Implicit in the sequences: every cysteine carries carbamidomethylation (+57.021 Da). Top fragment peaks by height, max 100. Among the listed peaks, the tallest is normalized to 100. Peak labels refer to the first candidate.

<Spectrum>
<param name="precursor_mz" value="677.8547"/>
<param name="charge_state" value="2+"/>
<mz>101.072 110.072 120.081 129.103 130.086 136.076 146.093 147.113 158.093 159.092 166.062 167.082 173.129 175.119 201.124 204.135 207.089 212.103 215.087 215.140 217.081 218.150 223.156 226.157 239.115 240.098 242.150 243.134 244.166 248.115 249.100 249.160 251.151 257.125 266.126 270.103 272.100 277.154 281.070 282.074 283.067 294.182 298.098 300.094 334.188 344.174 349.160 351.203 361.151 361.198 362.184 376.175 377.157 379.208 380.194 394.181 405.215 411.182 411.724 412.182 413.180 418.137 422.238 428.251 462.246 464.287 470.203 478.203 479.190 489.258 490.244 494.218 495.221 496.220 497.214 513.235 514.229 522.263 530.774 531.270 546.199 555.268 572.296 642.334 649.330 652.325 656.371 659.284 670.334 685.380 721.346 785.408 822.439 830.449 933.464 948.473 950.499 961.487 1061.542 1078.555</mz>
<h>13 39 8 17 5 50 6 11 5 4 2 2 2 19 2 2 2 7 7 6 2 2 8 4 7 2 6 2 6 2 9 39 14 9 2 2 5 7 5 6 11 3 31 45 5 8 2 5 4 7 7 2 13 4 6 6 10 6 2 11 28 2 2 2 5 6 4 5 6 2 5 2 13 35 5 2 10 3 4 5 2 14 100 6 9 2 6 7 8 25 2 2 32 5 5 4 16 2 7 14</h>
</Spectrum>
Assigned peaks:
- y1 +R, 175.119
- y2 +W, 361.198
- y4 +PN, 572.296
- y5 +I, 685.380
- y6 +H, 822.439
- y6 2+, 411.724
- y7 +Q, 950.499
- y8 +Q, 1078.555
- b2 +YI, 277.154
- b3 +Q, 405.215
- b5 +QH, 670.334
- y1-NH3, 158.093
- y2-NH3, 344.174
- y4-NH3, 555.268
- y7-NH3, 933.464
- y8-NH3, 1061.542
- y8-NH3 2+, 531.270
- b5-H2O, 652.325
- a2, 249.160
- a5, 642.334
- internal-PN, 212.103
- internal-HI-CO, 223.156
- internal-IQ, 242.150
- internal-HI, 251.151
- internal-QQ, 257.125
- internal-QH, 266.126
- internal-QHI, 379.208
- internal-HIPN, 462.246
- immonium Q, 101.072
- immonium H, 110.072
- immonium Y, 136.076
- immonium W, 159.092
Best match: YIQQHIPNWR
P(correct): 99%
Modified residues: none
Molecular formula: C63H91N19O15
Precursor error: +0.5 ppm
Share of listed intensity explained: 51%
Backbone bonds with an ion: 7 of 9
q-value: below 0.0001
Residues whose order the peaks leave open: Y1-I2, P7-N8

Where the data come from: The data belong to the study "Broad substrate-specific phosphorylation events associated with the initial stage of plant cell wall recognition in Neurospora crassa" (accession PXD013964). The material is from Neurospora crassa. Conditions of this sample: strain: FGSC 2489; genotype: wild type; medium: Vogel's salts, pre-grown on 2% sucrose; treatment: D-xylose; dose: 2 mM; time: 2 minute. Proteolytic enzyme: trypsin. The spectra were recorded on Q Exactive.